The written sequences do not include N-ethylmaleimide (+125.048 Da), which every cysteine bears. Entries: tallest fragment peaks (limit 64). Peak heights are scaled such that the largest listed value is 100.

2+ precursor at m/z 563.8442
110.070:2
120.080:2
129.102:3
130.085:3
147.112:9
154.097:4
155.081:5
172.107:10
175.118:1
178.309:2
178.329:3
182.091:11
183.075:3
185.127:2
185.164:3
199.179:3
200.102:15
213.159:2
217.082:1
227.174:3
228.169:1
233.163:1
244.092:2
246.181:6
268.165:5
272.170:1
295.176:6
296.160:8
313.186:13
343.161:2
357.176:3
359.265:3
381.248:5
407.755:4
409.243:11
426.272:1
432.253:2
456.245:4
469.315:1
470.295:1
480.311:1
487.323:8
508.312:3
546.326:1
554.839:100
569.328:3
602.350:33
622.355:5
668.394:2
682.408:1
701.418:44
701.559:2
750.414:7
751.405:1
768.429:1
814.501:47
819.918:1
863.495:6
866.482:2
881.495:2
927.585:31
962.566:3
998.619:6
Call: QAILVDQLVK
Certainty: confident, 99%
Alternatives: none
Molecular formula: C51H91N13O15; Precursor mass error: -1.7 ppm; Matched intensity: 89%; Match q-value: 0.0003; Observed mass: 1125.674 Da; Residues whose order the peaks leave open: none
Fragment ions: 147.11 = y(1)+, 246.18 = y(2)+, 359.27 = y(3)+, 487.32 = y(4)+, 602.35 = y(5)+, 701.42 = y(6)+, 814.50 = y(7)+, 407.76 = y(7)++, 927.59 = y(8)+, 998.62 = y(9)+, 200.10 = b(2)+, 313.19 = b(3)+, 426.27 = b(4)+, 768.43 = b(7)+, 129.10 = y(1)-H2O+, 130.09 = y(1)-NH3+, 228.17 = y(2)-H2O+, 469.32 = y(4)-H2O+, 470.30 = y(4)-NH3+, 182.09 = b(2)-H2O+, 183.08 = b(2)-NH3+, 295.18 = b(3)-H2O+, 296.16 = b(3)-NH3+, 409.24 = b(4)-NH3+, 508.31 = b(5)-NH3+, 622.36 = b(6)-H2O+, 750.41 = b(7)-H2O+, 863.50 = b(8)-H2O+, 962.57 = b(9)-H2O+, 172.11 = a(2)+, 554.84 = precursor-H2O++, 185.13 = int AI, 185.16 = int LV-CO, 199.18 = int IL-CO, 213.16 = int LV, 227.17 = int IL, 244.09 = int DQ, 343.16 = int VDQ, 357.18 = int DQL, 456.25 = int LVDQ

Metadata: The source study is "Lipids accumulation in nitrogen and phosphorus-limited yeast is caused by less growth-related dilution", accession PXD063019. The study covers Yarrowia lipolytica and Rhodotorula toruloides. Conditions of this sample: strain: IFO0880; material: cells; method: label-free data-dependent acquisition, Orbitrap Fusion Lumos. Proteolysis was carried out with trypsin. Method used for fragmentation: HCD.